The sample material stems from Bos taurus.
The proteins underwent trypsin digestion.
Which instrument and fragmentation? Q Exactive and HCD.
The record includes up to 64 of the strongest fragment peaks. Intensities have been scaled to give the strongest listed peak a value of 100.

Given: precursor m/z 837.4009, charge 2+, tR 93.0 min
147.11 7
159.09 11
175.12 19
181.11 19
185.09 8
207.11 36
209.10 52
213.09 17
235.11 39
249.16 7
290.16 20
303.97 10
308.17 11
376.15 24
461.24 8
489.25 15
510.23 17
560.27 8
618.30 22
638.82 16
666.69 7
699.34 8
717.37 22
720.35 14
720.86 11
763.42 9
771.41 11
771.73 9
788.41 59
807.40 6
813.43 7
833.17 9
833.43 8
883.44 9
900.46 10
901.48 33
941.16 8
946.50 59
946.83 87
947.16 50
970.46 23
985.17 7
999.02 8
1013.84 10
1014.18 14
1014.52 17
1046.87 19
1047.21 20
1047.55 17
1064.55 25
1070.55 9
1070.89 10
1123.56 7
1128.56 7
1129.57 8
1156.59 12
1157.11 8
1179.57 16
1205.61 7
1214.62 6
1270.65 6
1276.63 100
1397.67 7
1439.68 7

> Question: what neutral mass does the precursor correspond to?
1672.787 Da, which is the difference m/z − 1.00728 multiplied by 2.

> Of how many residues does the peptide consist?
13 amino acid residues.

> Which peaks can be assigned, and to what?
175.12: y1, 489.25: y3, 618.30: y4, 717.37: y5, 788.41: y6, 901.48: y7, 1064.55: y8, 1179.57: y9, 1276.63: y10, 638.82: y10(2+), 1439.68: y11, 720.35: y11(2+), 235.11: b2, 1047.55: y8-NH3, 207.11: a2, 376.15: YPD internal, 560.27: PDYIA internal, 159.09: imm(W)

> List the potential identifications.
SFYPDYIAVEWQR
P(correct): 0.99

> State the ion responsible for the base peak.
mz=1276.63; ion=y10; description=the last 10 residues (PDYIAVEWQR), charge 1+

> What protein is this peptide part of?
Ig-like domain-containing protein (A0A3Q1M3L6), residues 277 to 289.